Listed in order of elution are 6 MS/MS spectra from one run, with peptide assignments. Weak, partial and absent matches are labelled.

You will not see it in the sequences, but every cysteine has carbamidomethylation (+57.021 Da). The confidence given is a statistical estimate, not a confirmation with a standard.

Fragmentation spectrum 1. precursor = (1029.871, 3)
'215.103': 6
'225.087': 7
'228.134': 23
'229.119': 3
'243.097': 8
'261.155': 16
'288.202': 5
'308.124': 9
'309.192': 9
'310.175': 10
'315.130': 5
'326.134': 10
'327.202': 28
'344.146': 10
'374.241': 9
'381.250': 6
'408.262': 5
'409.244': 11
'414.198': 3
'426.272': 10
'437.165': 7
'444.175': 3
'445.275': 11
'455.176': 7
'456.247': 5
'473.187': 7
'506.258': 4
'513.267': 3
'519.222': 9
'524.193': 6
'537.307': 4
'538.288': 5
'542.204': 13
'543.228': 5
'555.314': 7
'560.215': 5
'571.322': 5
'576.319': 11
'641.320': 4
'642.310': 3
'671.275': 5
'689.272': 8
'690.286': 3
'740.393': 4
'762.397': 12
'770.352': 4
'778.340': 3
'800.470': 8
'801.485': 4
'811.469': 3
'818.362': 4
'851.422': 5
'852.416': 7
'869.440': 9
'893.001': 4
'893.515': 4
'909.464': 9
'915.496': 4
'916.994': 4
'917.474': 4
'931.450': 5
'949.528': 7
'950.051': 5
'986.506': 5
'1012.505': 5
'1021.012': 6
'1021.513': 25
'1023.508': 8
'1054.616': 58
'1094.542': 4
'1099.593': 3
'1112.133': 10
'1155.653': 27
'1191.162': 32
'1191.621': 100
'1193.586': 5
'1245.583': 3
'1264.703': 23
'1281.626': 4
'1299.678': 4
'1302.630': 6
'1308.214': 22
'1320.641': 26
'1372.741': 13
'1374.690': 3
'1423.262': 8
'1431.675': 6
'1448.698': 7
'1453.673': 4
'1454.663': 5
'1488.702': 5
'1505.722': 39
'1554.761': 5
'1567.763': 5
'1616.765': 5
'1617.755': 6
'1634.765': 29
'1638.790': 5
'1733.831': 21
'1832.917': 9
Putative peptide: (ac)-EATESFASDPILYRPVAVALDTKGPEIR
Estimated confidence: 75%
Other possibilities: none found
Peak assignments:
* 288.202 = y2
* 571.322 = y5
* 800.470 = y7
* 915.496 = y8
* 1099.593 = y10
* 811.469 = y15++
* 893.001 = y16++
* 949.528 = y17++
* 1054.616 = y19++
* 1112.133 = y20++
* 1155.653 = y21++
* 1191.162 = y22++
* 1264.703 = y23++
* 1308.214 = y24++
* 1372.741 = y25++
* 1423.262 = y26++
* 243.097 = b2
* 344.146 = b3
* 473.187 = b4
* 560.215 = b5
* 778.340 = b7
* 1299.678 = y24-NH3++
* 225.087 = b2-H2O
* 326.134 = b3-H2O
* 455.176 = b4-H2O
* 542.204 = b5-H2O
* 689.272 = b6-H2O
* 851.422 = b15-H2O++
* 986.506 = b18-NH3++
* 1021.513 = b19-H2O++
* 215.103 = a2

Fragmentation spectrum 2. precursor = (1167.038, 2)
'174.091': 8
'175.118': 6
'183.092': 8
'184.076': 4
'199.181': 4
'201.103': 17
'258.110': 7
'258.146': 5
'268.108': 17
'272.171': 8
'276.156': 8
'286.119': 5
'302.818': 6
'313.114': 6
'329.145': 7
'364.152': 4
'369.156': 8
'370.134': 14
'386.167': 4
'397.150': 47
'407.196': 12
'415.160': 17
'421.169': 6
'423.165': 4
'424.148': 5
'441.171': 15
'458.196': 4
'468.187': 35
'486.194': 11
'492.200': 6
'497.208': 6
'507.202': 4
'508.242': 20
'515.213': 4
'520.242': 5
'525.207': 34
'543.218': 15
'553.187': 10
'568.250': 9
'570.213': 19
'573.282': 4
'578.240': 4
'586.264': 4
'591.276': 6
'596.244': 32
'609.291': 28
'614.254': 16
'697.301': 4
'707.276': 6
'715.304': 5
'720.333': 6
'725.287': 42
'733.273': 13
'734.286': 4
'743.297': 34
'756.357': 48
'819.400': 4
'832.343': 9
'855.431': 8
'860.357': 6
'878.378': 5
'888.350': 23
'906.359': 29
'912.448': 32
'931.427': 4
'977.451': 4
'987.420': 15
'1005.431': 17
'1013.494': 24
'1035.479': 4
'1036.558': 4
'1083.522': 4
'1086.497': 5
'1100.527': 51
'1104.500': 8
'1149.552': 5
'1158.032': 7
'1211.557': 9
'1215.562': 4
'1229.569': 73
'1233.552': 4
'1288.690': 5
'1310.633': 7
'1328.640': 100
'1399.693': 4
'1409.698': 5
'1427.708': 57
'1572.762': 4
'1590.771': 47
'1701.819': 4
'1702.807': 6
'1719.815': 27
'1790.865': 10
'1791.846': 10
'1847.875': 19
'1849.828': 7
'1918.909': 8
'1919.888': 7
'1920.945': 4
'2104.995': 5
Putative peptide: (ac)-WGEAGAEYVVESTGVFTTMEK
Estimated confidence: 80%
Other possibilities: none found
Peak assignments:
* 276.156 = y2
* 407.196 = y3
* 508.242 = y4
* 609.291 = y5
* 756.357 = y6
* 855.431 = y7
* 912.448 = y8
* 1013.494 = y9
* 1100.527 = y10
* 1229.569 = y11
* 1328.640 = y12
* 1427.708 = y13
* 1590.771 = y14
* 1719.815 = y15
* 1790.865 = y16
* 1847.875 = y17
* 1918.909 = y18
* 2104.995 = y20
* 286.119 = b2
* 415.160 = b3
* 486.194 = b4
* 543.218 = b5
* 614.254 = b6
* 743.297 = b7
* 906.359 = b8
* 1005.431 = b9
* 1104.500 = b10
* 1233.552 = b11
* 258.146 = y2-H2O
* 591.276 = y5-H2O
* 1211.557 = y11-H2O
* 1310.633 = y12-H2O
* 1409.698 = y13-H2O
* 1572.762 = y14-H2O
* 1701.819 = y15-H2O
* 1702.807 = y15-NH3
* 268.108 = b2-H2O
* 397.150 = b3-H2O
* 468.187 = b4-H2O
* 525.207 = b5-H2O
* 596.244 = b6-H2O
* 725.287 = b7-H2O
* 888.350 = b8-H2O
* 987.420 = b9-H2O
* 1086.497 = b10-H2O
* 201.103 = a1
* 586.264 = a6
* 715.304 = a7
* 1158.032 = precursor-H2O++
* 258.110 = int GEA
* 329.145 = int EAGA
* 364.152 = int AEY
* 421.169 = int GAEY

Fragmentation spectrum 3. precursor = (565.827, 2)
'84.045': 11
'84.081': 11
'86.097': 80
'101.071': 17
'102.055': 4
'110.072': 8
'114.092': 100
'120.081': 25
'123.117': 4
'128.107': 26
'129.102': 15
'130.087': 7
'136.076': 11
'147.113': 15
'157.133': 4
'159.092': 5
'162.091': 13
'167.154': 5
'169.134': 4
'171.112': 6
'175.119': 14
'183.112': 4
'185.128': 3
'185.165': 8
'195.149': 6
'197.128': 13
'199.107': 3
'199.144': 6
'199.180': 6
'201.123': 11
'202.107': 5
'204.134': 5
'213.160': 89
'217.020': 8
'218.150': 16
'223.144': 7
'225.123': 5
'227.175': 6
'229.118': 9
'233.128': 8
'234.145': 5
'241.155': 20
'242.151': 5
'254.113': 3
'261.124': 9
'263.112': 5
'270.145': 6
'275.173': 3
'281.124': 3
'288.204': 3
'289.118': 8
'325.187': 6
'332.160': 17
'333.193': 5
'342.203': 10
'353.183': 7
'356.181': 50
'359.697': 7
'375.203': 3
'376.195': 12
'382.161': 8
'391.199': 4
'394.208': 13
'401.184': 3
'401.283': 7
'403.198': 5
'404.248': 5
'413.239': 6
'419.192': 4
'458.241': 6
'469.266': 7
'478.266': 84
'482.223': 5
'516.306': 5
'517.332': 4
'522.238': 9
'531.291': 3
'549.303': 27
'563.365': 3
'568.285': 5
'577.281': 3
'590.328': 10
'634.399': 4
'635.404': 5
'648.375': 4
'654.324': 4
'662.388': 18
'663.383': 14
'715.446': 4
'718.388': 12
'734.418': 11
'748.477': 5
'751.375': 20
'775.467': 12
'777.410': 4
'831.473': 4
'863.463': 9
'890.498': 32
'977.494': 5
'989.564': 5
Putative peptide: (ac)-VVDLLAPYAK
Estimated confidence: 90%
Other possibilities: none found
Mods: acetylation on the N-terminus
Formula: C54H87N11O15
Monoisotopic mass: 1129.6383 Da
Peak assignments:
* 147.113 = y1
* 218.150 = y2
* 478.266 = y4
* 549.303 = y5
* 662.388 = y6
* 775.467 = y7
* 890.498 = y8
* 989.564 = y9
* 241.155 = b2
* 356.181 = b3
* 469.266 = b4
* 129.102 = y1-H2O
* 130.087 = y1-NH3
* 201.123 = y2-NH3
* 223.144 = b2-H2O
* 114.092 = a1
* 213.160 = a2
* 157.133 = int LA-CO
* 185.128 = int LA
* 199.180 = int LL-CO
* 227.175 = int LL
* 229.118 = int DL
* 233.128 = int PY-CO
* 261.124 = int PY
* 332.160 = int APY
* 342.203 = int DLL
* 403.198 = int APYA
* 413.239 = int DLLA
* 84.081 = Imm-K-NH3
* 86.097 = Imm-L/I
* 136.076 = Imm-Y

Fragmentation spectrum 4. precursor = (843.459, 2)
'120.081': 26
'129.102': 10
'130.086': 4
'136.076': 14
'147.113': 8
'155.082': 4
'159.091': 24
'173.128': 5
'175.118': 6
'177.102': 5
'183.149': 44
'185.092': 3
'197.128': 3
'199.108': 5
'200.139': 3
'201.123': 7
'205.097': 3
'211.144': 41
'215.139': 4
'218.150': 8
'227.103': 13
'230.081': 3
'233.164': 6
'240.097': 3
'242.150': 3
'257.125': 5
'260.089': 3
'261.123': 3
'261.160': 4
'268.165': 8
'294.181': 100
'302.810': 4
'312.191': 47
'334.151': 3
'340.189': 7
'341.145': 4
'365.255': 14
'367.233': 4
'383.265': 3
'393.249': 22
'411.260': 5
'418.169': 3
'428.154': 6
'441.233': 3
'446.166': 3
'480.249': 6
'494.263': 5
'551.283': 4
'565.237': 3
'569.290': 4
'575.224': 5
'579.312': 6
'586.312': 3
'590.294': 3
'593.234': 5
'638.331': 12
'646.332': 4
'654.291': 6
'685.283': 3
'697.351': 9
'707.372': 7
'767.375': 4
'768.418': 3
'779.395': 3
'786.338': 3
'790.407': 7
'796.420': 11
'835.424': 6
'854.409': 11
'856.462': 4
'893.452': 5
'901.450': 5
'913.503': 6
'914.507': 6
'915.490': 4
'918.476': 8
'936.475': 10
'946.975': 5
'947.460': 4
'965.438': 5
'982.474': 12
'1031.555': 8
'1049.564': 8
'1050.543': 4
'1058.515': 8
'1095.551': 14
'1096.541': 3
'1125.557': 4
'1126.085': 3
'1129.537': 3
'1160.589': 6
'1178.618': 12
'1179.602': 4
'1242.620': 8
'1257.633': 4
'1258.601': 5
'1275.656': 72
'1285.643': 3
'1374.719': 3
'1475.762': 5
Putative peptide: (+26)-ALTVPELTQQVFDAK
Estimated confidence: 85%
Other possibilities: none found
Mods: an acetaldehyde adduct on the N-terminus
Monoisotopic mass: 1684.9036 Da
Peak assignments:
* 147.113 = y1
* 218.150 = y2
* 480.249 = y4
* 579.312 = y5
* 707.372 = y6
* 835.424 = y7
* 936.475 = y8
* 1049.564 = y9
* 1275.656 = y11
* 638.331 = y11++
* 1374.719 = y12
* 1475.762 = y13
* 211.144 = b2
* 312.191 = b3
* 411.260 = b4
* 129.102 = y1-H2O
* 130.086 = y1-NH3
* 200.139 = y2-H2O
* 201.123 = y2-NH3
* 1031.555 = y9-H2O
* 1160.589 = y10-H2O
* 294.181 = b3-H2O
* 393.249 = b4-H2O
* 183.149 = a2
* 383.265 = a4
* 197.128 = int VP
* 199.108 = int PE-CO
* 215.139 = int LT
* 227.103 = int PE
* 257.125 = int QQ
* 340.189 = int PEL
* 441.233 = int PELT
* 569.290 = int PELTQ
* 697.351 = int PELTQQ
* 120.081 = Imm-F

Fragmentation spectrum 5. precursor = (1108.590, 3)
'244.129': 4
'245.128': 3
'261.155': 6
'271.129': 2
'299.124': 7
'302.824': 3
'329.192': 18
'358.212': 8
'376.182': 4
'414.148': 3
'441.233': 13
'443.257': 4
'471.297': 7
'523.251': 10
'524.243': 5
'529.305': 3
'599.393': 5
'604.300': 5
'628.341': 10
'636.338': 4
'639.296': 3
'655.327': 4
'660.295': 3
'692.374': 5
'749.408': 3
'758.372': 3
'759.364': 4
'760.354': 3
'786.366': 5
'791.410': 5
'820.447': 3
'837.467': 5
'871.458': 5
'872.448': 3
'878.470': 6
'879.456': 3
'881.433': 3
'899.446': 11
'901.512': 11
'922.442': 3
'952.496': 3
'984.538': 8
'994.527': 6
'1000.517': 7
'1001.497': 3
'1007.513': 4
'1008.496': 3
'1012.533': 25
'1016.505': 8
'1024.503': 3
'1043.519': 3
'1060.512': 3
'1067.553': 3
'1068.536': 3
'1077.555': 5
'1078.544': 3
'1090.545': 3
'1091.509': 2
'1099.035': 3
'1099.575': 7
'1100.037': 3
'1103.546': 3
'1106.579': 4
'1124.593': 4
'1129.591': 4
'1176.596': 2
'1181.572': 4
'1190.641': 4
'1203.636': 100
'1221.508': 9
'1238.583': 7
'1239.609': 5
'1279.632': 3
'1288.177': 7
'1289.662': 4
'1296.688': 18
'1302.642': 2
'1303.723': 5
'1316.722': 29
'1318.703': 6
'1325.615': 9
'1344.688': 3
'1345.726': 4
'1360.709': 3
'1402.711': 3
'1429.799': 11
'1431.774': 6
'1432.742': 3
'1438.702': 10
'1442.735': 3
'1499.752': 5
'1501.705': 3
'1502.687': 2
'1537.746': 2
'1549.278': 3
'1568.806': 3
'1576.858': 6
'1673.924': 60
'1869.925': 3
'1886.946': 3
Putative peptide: (+26)-SIVDYKPSLDLLEQQHQLIQEALIFDNK
Estimated confidence: 85%
Other possibilities: none found
Mods: an acetaldehyde adduct on the N-terminus
Monoisotopic mass: 3322.7449 Da
Peak assignments:
* 261.155 = y2
* 376.182 = y3
* 523.251 = y4
* 636.338 = y5
* 749.408 = y6
* 820.447 = y7
* 1077.555 = y9
* 1190.641 = y10
* 1303.723 = y11
* 1431.774 = y12
* 1296.688 = y22++
* 1360.709 = y23++
* 1499.752 = y25++
* 441.233 = b4
* 604.300 = b5
* 878.470 = b15++
* 1067.553 = b18++
* 1288.177 = b22++
* 244.129 = y2-NH3
* 1060.512 = y9-NH3
* 899.446 = b8-NH3
* 1012.533 = b9-NH3

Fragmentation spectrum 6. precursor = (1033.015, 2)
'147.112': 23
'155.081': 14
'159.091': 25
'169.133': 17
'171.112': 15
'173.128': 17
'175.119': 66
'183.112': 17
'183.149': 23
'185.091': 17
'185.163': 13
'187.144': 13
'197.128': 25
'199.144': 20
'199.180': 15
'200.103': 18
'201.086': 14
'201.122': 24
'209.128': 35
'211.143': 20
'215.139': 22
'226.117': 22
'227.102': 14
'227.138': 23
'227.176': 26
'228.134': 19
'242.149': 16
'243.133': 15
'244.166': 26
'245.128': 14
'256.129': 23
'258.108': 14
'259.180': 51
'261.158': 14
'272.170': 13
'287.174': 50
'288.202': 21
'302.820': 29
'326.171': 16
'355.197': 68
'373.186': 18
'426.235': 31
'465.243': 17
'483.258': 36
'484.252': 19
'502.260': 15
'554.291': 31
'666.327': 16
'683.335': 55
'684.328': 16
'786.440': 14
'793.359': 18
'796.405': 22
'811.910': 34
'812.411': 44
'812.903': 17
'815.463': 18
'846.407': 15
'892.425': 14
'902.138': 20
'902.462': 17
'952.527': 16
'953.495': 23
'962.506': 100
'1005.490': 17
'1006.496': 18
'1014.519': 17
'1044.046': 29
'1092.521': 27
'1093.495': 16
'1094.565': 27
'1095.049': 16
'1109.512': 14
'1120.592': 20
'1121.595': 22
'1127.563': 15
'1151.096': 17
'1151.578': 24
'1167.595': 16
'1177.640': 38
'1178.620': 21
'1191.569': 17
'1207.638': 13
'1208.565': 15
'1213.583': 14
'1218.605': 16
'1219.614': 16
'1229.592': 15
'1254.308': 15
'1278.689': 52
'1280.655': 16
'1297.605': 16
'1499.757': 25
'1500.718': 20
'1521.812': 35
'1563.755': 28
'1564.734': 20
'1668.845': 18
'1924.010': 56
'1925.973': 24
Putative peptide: (+26)-FLSQPFQVAEVFTGHM(ox)GK
Estimated confidence: 35%
Other possibilities: none found
Peak assignments:
* 147.112 = y1
* 793.359 = y7
* 892.425 = y8
* 1092.521 = y10
* 1191.569 = y11
* 1563.755 = y14
* 846.407 = y15++
* 287.174 = b2
* 502.260 = b4
* 1499.757 = y14-CH4SO
* 484.252 = b4-H2O
* 259.180 = a2

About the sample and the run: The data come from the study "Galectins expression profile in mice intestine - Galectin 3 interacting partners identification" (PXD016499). Species sampled: Mus musculus. Sample details: strain: C57BL/6; material: jejunum enterocytes. Cleavage enzyme: trypsin. Fragmentation was done with HCD.